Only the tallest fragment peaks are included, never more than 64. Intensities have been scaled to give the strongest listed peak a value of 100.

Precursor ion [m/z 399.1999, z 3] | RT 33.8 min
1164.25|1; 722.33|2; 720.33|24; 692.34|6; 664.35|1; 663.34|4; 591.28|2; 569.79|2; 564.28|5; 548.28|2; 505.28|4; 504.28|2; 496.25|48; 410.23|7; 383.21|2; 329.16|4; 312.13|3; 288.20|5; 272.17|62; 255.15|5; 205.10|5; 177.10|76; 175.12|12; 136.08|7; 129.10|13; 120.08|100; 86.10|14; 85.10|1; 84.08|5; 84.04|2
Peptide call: GFGDRVYEPR, probability 99%
Calculated mass: 1194.5782 Da
Precursor mass error: -0.3 ppm
Share of listed intensity explained: 80%
Peak labels: 84.04 (immonium E-H2O) | 120.08 (immonium F) | 136.08 (immonium Y) | 175.12 (y1) | 177.10 (a2) | 205.10 (b2) | 255.15 (y2-NH3) | 272.17 (y2) | 329.16 (int GDR) | 383.21 (y3-H2O) | 410.23 (y6 2+) | 496.25 (y8 2+) | 548.28 (int RVYE) | 564.28 (y4) | 569.79 (y9 2+) | 663.34 (y5)

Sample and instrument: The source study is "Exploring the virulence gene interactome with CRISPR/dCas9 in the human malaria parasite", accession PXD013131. This sample is of Plasmodium falciparum 3D7 origin. Recorded for this sample: strain: 3D7. The protease here was trypsin. Instrument and fragmentation method: Q Exactive HF-X, HCD.